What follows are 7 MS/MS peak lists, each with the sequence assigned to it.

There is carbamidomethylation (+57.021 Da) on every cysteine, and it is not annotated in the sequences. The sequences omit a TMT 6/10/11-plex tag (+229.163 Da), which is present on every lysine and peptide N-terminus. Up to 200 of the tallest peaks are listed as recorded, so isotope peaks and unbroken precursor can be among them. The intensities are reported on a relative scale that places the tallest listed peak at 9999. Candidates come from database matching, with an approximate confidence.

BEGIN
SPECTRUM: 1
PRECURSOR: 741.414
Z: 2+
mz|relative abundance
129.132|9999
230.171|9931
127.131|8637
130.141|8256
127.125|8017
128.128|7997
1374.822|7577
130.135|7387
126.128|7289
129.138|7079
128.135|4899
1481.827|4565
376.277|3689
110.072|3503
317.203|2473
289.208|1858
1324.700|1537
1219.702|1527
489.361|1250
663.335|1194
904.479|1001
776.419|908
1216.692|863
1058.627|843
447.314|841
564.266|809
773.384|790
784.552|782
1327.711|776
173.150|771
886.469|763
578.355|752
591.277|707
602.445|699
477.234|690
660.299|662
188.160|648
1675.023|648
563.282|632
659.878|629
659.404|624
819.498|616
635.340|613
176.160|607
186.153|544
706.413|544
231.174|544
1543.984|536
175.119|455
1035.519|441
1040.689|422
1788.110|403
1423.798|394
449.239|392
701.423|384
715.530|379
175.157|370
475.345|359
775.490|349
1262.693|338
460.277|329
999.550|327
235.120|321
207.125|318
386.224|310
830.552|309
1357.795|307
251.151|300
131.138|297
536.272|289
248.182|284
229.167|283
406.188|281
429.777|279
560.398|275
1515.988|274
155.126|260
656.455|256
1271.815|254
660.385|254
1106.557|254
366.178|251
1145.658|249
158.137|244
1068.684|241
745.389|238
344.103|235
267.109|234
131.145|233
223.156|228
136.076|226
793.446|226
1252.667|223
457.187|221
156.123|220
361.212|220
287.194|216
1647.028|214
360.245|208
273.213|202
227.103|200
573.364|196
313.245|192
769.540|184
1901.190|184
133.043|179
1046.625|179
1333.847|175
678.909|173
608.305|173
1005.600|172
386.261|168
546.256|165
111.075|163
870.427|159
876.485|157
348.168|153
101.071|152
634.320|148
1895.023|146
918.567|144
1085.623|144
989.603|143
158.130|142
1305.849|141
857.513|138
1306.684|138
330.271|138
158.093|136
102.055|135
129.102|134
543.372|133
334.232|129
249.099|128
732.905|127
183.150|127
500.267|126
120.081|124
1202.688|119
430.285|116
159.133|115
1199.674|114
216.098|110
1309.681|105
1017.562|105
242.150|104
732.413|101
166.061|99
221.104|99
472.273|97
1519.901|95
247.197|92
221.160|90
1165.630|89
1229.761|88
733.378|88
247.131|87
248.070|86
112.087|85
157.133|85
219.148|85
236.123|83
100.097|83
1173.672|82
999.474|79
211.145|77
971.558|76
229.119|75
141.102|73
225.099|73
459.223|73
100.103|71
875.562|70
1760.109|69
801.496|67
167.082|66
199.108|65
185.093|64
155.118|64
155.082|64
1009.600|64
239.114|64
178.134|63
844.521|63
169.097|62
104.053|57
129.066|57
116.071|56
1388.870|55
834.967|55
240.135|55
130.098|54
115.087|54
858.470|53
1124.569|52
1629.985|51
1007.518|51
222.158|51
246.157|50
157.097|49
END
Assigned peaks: y1 376.28, y2 447.31, y3 578.36, y4 706.41, y5 819.50, y6 918.57, y7 1005.60, y8 1165.63, b1 317.20, b2 477.23, b3 564.27, b4 663.34, b5 776.42, b6 904.48, b7 1035.52, b8 1106.56, y2-NH3 430.29, b2-H2O 459.22, b3-H2O 546.26, b6-H2O 886.47, a1 289.21, a2 449.24, a3 536.27, a4 635.34, a6 876.49, a7 1007.52, prec-H2O++ 732.41, prec-NH3++ 732.91, prec 1481.83, imm(Q) 101.07, imm(M) 104.05, imm(C(cam)) 133.04, intact tag 230.17, reporter 126.13, reporter 127.13, reporter 127.13, reporter 128.13, reporter 128.14, reporter 129.13, reporter 129.14, reporter 130.14, reporter 130.14, reporter 131.14, reporter 131.15, intact tag isotope 231.17
Ranking: {"SCSVLQMAK": 0.99}
Intensity explained: 68% | Order not fixed by the main ion series: none

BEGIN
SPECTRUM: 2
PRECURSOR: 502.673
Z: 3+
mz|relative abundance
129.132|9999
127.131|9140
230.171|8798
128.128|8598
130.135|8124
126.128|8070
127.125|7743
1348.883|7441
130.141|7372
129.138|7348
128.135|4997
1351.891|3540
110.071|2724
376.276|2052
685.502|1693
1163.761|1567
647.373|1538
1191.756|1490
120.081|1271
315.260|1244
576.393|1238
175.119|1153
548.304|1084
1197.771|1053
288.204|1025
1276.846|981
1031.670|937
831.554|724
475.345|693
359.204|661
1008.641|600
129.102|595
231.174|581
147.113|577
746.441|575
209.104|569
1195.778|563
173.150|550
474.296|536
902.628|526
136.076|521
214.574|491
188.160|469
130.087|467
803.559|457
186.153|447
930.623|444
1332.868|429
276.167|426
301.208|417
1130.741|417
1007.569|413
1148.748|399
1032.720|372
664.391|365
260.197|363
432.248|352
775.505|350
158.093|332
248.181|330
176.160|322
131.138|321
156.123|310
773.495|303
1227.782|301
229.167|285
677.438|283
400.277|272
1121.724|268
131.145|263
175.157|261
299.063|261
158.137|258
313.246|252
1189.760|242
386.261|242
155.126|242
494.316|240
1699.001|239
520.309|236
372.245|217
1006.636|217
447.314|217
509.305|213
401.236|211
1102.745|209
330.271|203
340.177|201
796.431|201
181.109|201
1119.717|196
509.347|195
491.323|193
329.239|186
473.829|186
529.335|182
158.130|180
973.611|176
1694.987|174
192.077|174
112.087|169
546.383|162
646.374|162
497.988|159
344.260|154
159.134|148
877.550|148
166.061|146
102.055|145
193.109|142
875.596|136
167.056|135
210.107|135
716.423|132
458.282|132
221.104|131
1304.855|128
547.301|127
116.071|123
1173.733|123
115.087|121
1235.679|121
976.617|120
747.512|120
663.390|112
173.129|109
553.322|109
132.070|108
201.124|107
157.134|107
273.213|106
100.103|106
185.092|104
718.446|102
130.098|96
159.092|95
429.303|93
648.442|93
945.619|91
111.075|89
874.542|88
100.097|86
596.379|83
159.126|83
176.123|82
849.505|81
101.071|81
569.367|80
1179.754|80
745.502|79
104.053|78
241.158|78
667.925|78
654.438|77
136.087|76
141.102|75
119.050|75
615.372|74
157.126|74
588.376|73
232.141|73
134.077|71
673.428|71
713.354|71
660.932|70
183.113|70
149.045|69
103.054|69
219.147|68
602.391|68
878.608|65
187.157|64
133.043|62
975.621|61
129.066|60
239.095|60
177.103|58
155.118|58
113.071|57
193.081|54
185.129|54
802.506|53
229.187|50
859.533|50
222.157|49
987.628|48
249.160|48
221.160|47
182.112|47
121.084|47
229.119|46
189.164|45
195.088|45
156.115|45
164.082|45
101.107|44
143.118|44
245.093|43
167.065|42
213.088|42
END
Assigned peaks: y1 376.28, y2 475.35, y3 576.39, y5 1032.72, y6 1163.76, b2 474.30, b3 831.55, b4 930.62, b5 1031.67, b6 1130.74, a1 315.26, a3 803.56, a4 902.63, a6 1102.75, imm(M) 104.05, intact tag 230.17, reporter 126.13, reporter 127.13, reporter 127.13, reporter 128.13, reporter 128.14, reporter 129.13, reporter 129.14, reporter 130.14, reporter 130.14, reporter 131.14, reporter 131.15, intact tag isotope 231.17
Ranking: {"IMKVTVK": 0.99}
Intensity explained: 63% | Order not fixed by the main ion series: none

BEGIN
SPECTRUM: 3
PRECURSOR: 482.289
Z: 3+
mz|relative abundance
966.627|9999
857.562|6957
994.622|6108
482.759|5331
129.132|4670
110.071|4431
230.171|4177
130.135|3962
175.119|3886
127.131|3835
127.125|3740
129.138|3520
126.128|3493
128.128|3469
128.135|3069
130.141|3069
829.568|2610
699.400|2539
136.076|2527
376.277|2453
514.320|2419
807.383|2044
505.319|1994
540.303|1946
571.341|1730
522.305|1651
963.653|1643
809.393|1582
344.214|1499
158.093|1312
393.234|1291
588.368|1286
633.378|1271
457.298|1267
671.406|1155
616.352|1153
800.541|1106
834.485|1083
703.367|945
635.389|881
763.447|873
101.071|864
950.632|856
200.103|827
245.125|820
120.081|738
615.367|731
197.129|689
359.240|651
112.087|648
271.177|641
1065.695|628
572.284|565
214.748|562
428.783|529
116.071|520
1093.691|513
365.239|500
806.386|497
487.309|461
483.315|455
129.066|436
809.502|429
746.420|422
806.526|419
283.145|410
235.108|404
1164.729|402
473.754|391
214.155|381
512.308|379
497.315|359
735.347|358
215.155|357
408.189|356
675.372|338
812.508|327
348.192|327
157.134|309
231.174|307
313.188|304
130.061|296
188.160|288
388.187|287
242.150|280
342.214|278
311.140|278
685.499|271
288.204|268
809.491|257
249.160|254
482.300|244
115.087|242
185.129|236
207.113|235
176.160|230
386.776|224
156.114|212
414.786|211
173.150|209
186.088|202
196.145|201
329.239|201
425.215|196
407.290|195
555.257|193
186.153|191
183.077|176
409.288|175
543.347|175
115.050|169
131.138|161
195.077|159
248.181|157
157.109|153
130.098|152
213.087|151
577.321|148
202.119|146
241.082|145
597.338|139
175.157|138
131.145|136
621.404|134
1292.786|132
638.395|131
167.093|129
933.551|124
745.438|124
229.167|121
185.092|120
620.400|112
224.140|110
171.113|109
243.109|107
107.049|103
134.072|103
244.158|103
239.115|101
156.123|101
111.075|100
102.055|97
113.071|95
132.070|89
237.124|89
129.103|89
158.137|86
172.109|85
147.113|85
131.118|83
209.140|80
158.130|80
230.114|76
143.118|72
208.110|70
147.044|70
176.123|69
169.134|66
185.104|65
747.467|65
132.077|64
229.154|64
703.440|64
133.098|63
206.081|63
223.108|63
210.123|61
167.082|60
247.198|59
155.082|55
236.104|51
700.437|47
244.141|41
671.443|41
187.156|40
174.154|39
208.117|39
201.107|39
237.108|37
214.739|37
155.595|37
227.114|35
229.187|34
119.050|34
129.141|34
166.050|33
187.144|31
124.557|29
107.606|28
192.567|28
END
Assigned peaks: y1 376.28, y2 505.32, y3 633.38, b1 344.21, b2 457.30, b3 514.32, b4 571.34, b5 699.40, y2-H2O 487.31, y2-H2O++ 244.16, y3-H2O 615.37, y3-NH3 616.35, a4 543.35, a5 671.41, imm(Q) 101.07, imm(E) 102.06, intact tag 230.17, reporter 126.13, reporter 127.13, reporter 127.13, reporter 128.13, reporter 128.14, reporter 129.13, reporter 129.14, reporter 129.14, reporter 130.14, reporter 130.14, reporter 131.14, reporter 131.15, intact tag isotope 231.17
Ranking: {"NIGGQIQEK": 0.99}
Intensity explained: 39% | Order not fixed by the main ion series: none

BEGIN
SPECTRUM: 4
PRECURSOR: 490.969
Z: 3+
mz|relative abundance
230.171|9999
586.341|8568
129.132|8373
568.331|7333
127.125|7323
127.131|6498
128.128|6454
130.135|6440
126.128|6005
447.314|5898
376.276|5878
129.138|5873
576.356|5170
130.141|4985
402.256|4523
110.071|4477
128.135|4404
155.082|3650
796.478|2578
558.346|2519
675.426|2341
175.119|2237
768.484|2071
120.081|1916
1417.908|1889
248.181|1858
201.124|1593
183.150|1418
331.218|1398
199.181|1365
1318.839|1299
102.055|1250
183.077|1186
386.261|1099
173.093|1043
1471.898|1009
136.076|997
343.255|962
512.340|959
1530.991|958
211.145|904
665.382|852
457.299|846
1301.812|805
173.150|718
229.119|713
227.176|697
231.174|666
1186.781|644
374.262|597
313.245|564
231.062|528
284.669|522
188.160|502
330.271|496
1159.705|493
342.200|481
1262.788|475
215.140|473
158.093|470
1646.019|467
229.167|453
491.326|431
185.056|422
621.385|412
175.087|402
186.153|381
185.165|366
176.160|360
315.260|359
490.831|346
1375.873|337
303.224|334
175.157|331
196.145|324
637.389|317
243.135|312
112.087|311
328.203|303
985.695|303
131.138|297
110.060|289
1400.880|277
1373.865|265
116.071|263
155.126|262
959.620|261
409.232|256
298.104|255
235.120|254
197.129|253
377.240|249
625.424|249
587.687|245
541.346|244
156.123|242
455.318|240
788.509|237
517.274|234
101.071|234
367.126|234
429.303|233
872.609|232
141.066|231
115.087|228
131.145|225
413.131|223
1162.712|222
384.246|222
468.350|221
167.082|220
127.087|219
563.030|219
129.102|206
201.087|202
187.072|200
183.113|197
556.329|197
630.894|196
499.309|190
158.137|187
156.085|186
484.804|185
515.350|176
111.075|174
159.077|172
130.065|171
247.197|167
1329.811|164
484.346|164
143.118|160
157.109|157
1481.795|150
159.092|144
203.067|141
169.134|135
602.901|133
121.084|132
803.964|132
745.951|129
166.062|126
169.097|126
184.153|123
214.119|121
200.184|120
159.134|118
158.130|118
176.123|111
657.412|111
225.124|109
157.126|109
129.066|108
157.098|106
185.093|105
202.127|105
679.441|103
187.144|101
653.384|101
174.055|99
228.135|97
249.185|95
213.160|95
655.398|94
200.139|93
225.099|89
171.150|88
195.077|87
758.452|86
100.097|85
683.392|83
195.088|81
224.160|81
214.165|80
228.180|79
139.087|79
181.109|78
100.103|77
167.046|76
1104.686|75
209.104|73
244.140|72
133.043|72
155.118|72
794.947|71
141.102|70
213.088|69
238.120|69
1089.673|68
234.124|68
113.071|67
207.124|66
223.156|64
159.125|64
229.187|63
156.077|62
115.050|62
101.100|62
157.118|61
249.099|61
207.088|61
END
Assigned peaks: y1 376.28, y2 447.31, y2++ 224.16, y3 576.36, y4 675.43, y5 788.51, b1 331.22, b2 402.26, b3 499.31, b4 586.34, b5 683.39, b6 796.48, y2-H2O 429.30, y3-H2O 558.35, y4-H2O 657.41, b2-H2O 384.25, b4-H2O 568.33, b5-H2O 665.38, a1 303.22, a2 374.26, a5 655.40, a6 768.48, int AP-CO 141.10, int PS-CO 157.10, int PS-H2O 167.08, int AP 169.10, int EA-CO 173.09, int EA-H2O 183.08, int PL-CO 183.15, int PS 185.09, int LV-CO 185.17, int EA 201.09, int VE-CO 201.12, int PL 211.15, int LV 213.16, int VE 229.12, int LVE 342.20, imm(E) 102.06, intact tag 230.17, reporter 126.13, reporter 127.13, reporter 127.13, reporter 128.13, reporter 128.14, reporter 129.13, reporter 129.14, reporter 130.14, reporter 130.14, reporter 131.14, reporter 131.15, int PL-CO isotope 184.15, int VE-CO isotope 202.13, intact tag isotope 231.17
Ranking: {"TAPSPLVEAK": 0.99}
Intensity explained: 70% | Order not fixed by the main ion series: none

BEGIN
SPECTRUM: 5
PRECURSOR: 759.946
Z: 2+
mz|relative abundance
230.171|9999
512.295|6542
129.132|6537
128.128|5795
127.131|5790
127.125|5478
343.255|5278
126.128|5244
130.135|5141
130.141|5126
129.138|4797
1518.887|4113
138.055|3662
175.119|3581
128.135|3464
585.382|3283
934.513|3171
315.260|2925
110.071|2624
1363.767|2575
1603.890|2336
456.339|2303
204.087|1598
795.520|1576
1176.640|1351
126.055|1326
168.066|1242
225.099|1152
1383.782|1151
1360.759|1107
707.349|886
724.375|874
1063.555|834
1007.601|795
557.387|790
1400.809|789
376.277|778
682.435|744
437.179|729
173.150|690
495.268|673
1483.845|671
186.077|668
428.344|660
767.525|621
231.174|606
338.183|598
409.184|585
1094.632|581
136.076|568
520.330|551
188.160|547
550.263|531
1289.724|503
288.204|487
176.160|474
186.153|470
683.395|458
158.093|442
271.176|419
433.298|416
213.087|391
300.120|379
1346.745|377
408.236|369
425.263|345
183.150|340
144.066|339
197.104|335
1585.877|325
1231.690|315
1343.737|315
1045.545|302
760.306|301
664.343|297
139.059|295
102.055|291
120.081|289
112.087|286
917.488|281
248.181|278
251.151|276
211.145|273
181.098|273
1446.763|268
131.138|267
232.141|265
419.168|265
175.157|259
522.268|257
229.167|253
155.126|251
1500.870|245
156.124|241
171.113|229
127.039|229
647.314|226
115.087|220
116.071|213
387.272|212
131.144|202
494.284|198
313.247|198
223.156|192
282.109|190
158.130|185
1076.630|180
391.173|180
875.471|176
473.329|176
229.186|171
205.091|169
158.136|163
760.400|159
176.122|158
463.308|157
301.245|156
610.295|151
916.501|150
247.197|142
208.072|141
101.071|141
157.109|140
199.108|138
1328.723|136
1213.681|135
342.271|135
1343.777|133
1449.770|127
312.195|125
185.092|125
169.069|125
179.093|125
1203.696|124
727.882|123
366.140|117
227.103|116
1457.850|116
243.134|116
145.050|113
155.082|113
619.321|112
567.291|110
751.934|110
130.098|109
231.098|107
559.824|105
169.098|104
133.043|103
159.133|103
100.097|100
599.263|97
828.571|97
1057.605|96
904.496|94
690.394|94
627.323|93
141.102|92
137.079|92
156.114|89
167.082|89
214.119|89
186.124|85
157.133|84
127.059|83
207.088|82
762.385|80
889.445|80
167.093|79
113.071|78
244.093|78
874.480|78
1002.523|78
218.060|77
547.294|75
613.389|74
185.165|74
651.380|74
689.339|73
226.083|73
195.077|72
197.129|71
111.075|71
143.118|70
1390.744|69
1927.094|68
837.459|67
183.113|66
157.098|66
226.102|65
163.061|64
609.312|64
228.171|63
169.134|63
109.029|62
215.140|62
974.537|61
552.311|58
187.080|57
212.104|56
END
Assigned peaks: y1 175.12, y2 288.20, y3 425.26, y4 512.30, y5 627.32, y6 724.38, y7 837.46, y8 934.51, y9 1063.56, y10 1176.64, b1 343.26, b2 456.34, b3 585.38, b4 682.44, b5 795.52, b7 1007.60, b8 1094.63, b9 1231.69, y1-H2O 157.11, y1-NH3 158.09, y2-NH3 271.18, y3-NH3 408.24, y4-H2O 494.28, y4-NH3 495.27, y5-H2O 609.31, y5-NH3 610.30, y6-NH3 707.35, y8-H2O 916.50, y8-NH3 917.49, y9-H2O 1045.55, b8-H2O 1076.63, b9-H2O 1213.68, a1 315.26, a2 428.34, a3 557.39, a5 767.53, a9 1203.70, prec 1518.89, int PI-CO 183.15, int PD-CO 185.09, int SH-CO 197.10, int EP-CO 199.11, int SH-H2O 207.09, int PI 211.15, int PD 213.09, int IE-CO 215.14, int HI-CO 223.16, int SH 225.10, int EP 227.10, int IE 243.13, int HI 251.15, int PDS-H2O 282.11, int PDS 300.12, int SHI 338.18, int PDSH 437.18, int PDSHI 550.26, int PIPDSH 647.31, imm(E) 102.06, imm(H) 110.07, imm(R-NH3) 112.09, intact tag 230.17, reporter 126.13, reporter 127.13, reporter 127.13, reporter 128.13, reporter 128.14, reporter 129.13, reporter 129.14, reporter 130.14, reporter 130.14, reporter 131.14, reporter 131.14, imm(H) isotope 111.08, y1 isotope 176.12, int SH isotope 226.10, intact tag isotope 231.17
Ranking: {"LIEPIPDSHIR": 0.99}
Intensity explained: 75% | Order not fixed by the main ion series: none

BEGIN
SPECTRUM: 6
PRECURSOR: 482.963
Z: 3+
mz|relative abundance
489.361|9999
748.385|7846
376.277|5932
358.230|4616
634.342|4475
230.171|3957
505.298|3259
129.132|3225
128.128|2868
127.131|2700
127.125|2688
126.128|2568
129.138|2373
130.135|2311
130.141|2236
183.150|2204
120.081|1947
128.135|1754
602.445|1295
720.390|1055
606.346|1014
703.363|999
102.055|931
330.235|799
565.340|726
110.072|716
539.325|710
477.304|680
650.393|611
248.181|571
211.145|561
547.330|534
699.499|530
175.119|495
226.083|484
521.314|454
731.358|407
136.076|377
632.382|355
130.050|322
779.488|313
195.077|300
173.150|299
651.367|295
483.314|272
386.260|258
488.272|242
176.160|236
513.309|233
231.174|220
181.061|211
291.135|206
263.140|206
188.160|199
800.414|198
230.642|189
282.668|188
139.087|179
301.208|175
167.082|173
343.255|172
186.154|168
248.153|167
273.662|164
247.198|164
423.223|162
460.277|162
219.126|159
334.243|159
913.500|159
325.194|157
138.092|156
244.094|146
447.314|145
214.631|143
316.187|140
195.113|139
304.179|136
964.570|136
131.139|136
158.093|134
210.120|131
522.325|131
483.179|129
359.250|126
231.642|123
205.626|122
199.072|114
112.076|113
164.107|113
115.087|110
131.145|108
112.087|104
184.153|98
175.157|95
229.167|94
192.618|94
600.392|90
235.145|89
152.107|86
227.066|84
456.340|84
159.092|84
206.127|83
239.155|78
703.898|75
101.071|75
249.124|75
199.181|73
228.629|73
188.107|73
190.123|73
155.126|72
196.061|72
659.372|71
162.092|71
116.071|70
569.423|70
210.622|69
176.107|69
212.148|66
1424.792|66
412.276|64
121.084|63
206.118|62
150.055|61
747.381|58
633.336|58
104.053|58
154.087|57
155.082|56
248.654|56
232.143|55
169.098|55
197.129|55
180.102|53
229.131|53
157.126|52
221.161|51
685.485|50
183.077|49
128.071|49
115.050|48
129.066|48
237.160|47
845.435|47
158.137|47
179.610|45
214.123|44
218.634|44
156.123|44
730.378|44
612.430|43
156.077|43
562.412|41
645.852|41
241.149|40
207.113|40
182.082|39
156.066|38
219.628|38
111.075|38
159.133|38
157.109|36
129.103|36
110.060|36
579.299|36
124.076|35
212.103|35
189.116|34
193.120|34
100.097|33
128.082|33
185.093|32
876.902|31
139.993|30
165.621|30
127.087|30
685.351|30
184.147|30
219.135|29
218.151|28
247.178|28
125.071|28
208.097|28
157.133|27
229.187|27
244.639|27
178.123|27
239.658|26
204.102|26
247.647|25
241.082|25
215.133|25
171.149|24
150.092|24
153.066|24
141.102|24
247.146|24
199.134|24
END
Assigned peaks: y1 376.28, y2 489.36, y3 602.45, y4 699.50, b1 358.23, b2 505.30, b3 634.34, b4 748.39, b5 845.44, y1-NH3 359.25, b2-NH3 488.27, b4-H2O 730.38, b4-NH3 731.36, a1 330.24, a2 477.30, a3 606.35, a4 720.39, int PI-CO 183.15, int PI 211.15, int NP 212.10, int EN-H2O 226.08, int EN 244.09, imm(Q) 101.07, imm(E) 102.06, imm(F) 120.08, intact tag 230.17, reporter 126.13, reporter 127.13, reporter 127.13, reporter 128.13, reporter 128.14, reporter 129.13, reporter 129.14, reporter 130.14, reporter 130.14, reporter 131.14, reporter 131.15, imm(F) isotope 121.08, int PI-CO isotope 184.15, int PI isotope 212.15, intact tag isotope 231.17
Ranking: {"QFENPIIK": 0.99}
Intensity explained: 79% | Order not fixed by the main ion series: none

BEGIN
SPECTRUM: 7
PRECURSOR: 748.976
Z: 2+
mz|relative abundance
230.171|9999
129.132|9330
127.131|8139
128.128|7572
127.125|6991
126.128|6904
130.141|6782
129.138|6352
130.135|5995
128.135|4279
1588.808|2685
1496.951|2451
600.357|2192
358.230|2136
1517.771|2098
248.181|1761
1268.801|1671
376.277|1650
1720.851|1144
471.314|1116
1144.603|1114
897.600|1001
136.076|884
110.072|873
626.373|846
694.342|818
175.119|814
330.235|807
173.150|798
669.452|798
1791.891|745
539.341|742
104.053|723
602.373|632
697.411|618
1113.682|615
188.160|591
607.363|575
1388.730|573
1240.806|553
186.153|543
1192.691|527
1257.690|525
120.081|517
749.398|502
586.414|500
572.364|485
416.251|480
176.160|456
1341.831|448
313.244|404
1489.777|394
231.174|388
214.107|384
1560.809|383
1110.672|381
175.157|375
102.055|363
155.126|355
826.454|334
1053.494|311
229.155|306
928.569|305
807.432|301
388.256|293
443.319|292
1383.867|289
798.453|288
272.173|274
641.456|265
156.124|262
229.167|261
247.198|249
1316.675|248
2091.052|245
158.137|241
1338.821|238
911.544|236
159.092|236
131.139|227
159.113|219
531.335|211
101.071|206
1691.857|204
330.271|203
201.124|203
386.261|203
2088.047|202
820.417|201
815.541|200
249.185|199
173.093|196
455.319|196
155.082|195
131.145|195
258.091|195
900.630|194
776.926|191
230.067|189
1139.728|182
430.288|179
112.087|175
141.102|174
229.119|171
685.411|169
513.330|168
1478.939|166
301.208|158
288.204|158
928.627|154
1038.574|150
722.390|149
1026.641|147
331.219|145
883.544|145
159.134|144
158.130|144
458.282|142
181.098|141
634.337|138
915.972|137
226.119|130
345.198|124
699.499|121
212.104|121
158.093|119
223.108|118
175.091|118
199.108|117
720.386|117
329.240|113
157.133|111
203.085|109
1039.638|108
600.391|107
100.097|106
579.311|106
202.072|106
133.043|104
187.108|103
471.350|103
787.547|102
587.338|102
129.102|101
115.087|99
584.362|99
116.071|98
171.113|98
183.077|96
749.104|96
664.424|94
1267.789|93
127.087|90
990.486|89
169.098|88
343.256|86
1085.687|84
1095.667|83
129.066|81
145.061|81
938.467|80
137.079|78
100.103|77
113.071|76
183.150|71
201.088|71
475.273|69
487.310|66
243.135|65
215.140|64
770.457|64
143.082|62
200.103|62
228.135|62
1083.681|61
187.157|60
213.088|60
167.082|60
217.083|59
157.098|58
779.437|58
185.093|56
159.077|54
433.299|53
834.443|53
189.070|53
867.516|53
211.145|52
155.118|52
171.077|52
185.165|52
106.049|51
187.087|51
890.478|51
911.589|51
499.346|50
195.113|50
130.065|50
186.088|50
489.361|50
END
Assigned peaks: y2 229.16, y3 586.41, y4 699.50, y6 897.60, y7 1026.64, y8 1139.73, b1 358.23, b2 471.31, b3 600.36, b4 697.41, b5 798.45, b6 911.54, b7 1268.80, y2-H2O 211.15, a1 330.24, a2 443.32, a3 572.36, a6 883.54, a7 1240.81, prec 1496.95, imm(Q) 101.07, imm(E) 102.06, intact tag 230.17, reporter 126.13, reporter 127.13, reporter 127.13, reporter 128.13, reporter 128.14, reporter 129.13, reporter 129.14, reporter 130.14, reporter 130.14, reporter 131.14, reporter 131.15, intact tag isotope 231.17
Ranking: {"QLEPTLKPL": 0.99}
Intensity explained: 66% | Order not fixed by the main ion series: P8-L9

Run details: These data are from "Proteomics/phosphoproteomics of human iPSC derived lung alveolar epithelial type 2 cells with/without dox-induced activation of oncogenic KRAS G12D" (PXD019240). Sample species: Homo sapiens. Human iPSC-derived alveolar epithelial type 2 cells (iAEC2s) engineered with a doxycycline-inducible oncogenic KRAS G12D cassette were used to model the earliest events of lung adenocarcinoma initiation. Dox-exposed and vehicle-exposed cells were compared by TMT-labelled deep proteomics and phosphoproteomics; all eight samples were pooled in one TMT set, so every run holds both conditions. Cleaved with trypsin. These spectra were measured on Q Exactive HF-X. Note that fragments of known charge are reported as if singly charged.